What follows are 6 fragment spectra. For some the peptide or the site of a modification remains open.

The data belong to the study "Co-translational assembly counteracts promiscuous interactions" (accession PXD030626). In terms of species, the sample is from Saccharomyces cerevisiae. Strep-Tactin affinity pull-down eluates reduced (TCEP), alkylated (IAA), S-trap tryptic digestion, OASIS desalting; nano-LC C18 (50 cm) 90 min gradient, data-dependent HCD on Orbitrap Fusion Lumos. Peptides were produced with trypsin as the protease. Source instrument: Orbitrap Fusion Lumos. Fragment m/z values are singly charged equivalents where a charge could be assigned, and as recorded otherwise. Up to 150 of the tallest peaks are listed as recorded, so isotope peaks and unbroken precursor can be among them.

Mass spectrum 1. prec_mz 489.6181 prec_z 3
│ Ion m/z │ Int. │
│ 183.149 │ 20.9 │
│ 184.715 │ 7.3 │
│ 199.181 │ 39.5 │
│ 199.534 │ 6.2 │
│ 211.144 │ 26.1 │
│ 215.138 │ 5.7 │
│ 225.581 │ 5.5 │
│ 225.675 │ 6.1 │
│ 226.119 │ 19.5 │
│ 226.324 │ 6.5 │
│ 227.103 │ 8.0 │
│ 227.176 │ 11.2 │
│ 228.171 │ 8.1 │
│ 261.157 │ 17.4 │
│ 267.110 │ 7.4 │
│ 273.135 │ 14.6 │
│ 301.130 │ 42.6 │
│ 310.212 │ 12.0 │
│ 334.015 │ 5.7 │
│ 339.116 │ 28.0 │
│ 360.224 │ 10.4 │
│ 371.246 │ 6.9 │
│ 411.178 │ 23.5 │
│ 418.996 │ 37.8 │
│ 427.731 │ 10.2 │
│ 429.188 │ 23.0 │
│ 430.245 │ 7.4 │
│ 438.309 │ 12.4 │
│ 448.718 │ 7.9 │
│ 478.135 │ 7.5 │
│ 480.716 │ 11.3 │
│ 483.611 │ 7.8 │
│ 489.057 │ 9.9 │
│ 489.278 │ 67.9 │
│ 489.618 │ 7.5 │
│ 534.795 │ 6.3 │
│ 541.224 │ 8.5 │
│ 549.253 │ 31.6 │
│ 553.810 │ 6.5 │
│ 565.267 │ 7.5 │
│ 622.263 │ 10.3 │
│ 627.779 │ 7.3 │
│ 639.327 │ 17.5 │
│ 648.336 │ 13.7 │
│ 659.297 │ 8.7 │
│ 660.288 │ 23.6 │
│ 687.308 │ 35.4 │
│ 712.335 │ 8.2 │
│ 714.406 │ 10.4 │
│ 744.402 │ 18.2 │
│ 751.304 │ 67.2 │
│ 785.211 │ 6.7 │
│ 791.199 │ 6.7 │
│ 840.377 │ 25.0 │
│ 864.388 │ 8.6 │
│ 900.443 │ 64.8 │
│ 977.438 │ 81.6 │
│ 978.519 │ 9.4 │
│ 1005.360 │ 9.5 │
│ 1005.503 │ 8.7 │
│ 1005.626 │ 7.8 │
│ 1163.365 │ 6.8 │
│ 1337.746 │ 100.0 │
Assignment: unknown

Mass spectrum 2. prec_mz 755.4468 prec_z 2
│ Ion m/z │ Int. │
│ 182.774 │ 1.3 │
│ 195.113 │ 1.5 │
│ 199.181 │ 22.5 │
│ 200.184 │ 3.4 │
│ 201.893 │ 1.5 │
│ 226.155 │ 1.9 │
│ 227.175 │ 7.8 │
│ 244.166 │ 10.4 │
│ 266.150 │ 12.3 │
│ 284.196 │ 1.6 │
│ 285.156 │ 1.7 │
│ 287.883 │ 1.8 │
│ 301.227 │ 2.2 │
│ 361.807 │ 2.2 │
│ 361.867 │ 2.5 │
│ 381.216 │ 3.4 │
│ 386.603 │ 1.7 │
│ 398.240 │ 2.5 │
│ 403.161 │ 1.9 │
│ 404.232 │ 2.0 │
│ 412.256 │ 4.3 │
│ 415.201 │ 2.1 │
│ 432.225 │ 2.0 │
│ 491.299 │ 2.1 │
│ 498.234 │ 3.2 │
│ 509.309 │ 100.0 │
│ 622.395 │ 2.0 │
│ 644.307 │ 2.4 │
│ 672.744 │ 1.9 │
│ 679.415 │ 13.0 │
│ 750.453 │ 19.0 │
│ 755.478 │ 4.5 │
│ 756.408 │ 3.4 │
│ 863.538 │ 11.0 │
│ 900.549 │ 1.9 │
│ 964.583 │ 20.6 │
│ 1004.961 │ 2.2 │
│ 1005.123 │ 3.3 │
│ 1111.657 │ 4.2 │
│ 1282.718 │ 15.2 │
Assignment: not identified

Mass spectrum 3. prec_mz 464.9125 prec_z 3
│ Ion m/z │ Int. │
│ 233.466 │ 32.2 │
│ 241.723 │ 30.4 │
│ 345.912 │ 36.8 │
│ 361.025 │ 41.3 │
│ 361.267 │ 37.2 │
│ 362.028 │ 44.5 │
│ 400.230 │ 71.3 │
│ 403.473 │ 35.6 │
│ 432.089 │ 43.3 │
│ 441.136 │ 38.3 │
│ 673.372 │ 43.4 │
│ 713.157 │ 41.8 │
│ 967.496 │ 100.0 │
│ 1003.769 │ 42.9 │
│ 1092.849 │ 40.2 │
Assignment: EAPKPPANTSPQR, 60%
Peak annotations: 400.230: y3, 673.372: b7-H2O, 967.496: y9

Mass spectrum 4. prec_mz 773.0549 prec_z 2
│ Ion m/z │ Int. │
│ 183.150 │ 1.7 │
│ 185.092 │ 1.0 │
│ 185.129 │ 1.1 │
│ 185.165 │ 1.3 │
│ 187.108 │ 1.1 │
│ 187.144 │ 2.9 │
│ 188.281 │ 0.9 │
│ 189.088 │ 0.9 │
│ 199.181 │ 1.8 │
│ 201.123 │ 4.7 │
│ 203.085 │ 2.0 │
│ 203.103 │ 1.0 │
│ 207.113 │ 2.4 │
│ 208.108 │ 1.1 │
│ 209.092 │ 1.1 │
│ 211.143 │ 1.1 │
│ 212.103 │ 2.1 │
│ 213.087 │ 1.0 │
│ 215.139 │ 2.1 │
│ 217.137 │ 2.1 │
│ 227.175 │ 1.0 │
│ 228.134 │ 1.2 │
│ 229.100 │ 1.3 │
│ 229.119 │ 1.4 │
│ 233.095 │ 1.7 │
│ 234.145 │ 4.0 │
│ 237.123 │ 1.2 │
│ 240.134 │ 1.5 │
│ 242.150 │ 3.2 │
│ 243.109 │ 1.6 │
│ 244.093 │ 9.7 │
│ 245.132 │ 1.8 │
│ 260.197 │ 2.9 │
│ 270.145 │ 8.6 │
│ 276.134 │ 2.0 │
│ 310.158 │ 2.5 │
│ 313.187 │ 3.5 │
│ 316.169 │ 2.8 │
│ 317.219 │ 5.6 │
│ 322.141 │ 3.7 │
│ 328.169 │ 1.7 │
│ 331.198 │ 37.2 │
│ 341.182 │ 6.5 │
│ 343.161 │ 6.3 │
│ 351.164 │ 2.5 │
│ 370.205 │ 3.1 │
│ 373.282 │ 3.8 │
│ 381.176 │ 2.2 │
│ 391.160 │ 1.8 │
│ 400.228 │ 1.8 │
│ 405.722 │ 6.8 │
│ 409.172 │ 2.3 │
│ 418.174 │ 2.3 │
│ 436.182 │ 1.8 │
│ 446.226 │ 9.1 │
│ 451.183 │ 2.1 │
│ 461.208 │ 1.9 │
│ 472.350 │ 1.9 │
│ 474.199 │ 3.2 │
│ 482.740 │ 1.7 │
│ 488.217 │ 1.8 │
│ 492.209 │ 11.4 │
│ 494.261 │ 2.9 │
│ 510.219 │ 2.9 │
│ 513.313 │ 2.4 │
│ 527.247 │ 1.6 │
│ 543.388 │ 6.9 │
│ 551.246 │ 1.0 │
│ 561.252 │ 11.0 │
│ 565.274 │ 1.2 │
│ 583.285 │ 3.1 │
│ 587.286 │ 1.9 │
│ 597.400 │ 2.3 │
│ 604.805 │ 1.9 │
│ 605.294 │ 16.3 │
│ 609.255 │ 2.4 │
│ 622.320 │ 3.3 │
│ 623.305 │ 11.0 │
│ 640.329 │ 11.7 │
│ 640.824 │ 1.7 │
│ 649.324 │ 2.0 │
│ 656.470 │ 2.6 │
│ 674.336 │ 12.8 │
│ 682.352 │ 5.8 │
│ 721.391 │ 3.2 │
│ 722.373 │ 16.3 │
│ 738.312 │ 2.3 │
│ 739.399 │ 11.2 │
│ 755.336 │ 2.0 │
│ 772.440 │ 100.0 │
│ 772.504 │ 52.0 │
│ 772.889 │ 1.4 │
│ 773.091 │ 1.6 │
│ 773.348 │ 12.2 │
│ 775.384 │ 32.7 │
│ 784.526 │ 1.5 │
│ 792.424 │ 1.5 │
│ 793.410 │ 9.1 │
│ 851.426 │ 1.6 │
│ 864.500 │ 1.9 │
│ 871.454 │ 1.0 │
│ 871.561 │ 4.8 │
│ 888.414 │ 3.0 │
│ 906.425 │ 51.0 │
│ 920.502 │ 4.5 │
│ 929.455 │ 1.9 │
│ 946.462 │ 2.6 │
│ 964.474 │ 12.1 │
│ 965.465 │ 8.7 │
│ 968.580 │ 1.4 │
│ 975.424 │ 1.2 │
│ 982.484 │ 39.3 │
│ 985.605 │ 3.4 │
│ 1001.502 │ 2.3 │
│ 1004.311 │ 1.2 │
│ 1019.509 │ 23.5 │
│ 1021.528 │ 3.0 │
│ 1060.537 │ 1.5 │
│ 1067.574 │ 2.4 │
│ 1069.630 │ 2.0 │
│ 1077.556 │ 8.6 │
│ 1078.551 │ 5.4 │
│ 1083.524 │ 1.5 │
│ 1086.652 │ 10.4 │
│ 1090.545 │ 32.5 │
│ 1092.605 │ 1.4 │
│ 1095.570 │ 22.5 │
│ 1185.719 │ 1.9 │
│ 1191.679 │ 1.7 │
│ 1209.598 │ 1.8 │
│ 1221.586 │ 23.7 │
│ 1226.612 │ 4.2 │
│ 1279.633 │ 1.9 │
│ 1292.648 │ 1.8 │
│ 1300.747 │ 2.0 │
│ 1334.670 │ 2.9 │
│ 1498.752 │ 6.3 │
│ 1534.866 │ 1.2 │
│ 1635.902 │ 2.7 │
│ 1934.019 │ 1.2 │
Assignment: not identified

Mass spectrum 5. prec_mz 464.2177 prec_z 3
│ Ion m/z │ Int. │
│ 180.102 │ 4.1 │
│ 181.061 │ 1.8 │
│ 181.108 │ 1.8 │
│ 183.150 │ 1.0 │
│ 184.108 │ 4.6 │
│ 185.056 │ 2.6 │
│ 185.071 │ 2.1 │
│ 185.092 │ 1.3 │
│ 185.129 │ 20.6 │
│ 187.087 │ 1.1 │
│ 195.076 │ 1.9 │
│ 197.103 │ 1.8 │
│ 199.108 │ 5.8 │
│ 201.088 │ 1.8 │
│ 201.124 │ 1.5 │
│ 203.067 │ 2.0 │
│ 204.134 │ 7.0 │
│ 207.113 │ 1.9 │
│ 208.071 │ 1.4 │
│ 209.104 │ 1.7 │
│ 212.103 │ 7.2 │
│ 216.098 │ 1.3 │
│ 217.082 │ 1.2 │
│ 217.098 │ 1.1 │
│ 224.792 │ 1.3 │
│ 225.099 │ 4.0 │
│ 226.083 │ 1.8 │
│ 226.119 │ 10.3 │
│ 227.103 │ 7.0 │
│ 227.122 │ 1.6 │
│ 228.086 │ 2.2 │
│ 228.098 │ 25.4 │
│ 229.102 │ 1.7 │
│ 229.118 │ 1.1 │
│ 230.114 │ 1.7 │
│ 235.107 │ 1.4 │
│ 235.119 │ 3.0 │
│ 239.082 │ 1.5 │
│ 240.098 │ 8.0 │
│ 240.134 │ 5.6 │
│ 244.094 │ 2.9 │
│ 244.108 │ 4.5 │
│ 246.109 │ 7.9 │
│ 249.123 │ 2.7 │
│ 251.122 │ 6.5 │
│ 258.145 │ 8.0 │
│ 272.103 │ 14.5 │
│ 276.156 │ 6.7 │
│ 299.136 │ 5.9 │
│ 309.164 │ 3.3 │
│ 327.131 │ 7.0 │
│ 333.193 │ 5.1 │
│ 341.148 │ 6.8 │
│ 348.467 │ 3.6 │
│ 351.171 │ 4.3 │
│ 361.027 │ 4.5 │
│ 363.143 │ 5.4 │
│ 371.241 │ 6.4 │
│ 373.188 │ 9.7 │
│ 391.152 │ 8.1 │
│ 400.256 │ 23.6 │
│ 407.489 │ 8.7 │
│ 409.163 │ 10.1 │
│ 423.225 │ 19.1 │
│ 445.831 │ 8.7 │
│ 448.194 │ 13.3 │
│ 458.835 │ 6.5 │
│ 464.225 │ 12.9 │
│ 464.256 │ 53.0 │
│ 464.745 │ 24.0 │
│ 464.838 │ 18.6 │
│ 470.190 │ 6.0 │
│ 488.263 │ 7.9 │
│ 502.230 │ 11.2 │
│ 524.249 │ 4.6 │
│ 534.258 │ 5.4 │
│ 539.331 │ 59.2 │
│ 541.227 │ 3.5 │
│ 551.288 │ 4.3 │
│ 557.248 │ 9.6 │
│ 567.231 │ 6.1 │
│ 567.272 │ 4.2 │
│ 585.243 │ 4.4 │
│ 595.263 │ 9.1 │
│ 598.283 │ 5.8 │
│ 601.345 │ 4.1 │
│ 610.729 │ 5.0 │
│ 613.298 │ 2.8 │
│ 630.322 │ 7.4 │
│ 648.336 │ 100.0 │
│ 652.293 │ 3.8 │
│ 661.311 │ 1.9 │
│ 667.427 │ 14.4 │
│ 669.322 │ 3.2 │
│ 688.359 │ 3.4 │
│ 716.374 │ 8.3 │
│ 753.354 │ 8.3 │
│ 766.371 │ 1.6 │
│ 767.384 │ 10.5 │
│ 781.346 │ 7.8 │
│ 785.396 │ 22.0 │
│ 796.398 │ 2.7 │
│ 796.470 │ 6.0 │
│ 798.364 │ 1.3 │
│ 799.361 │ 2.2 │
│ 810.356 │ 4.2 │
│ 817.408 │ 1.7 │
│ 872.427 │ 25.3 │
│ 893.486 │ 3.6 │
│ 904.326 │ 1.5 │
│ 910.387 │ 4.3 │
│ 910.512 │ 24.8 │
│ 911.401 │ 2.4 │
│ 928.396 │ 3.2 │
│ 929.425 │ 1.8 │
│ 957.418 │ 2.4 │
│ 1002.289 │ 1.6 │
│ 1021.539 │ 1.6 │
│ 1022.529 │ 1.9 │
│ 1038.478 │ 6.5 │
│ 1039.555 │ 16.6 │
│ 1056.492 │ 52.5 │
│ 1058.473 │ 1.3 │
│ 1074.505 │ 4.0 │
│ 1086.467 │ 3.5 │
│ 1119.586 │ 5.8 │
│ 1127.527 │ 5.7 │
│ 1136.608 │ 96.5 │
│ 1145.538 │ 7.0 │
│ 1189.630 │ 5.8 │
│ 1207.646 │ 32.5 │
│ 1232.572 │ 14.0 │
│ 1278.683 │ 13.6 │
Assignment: no confident match

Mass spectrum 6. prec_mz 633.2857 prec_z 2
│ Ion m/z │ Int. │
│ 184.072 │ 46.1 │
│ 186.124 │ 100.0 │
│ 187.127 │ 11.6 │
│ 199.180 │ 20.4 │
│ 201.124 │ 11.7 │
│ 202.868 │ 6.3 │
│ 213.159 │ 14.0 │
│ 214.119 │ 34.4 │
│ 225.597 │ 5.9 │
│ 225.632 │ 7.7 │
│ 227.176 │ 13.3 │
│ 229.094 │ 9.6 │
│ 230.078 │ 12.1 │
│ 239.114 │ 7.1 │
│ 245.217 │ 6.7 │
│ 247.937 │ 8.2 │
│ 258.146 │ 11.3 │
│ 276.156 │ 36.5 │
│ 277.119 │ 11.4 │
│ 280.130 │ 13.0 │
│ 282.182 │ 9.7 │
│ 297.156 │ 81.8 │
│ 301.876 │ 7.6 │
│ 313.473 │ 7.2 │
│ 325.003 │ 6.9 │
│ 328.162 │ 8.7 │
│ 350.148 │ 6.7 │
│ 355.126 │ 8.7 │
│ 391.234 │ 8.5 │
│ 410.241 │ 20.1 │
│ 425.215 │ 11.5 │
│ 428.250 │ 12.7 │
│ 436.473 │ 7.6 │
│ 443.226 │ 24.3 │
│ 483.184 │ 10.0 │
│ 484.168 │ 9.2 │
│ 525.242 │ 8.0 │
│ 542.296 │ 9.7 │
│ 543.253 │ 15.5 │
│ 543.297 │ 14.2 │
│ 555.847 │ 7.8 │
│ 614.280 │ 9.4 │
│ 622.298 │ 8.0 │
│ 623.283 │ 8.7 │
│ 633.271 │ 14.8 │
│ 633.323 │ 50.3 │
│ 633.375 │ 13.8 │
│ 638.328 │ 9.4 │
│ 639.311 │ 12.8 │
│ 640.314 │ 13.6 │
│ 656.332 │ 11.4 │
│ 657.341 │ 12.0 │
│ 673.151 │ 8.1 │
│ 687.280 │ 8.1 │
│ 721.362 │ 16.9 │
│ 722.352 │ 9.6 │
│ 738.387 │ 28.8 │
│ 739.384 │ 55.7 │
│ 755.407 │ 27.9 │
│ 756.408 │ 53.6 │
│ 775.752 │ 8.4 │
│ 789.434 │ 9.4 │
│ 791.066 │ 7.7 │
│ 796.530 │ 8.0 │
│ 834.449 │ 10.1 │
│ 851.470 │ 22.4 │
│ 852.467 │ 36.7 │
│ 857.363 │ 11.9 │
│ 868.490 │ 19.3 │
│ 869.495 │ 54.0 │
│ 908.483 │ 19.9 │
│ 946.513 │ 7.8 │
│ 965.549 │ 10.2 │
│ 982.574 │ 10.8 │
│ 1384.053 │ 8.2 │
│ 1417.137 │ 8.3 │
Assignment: none found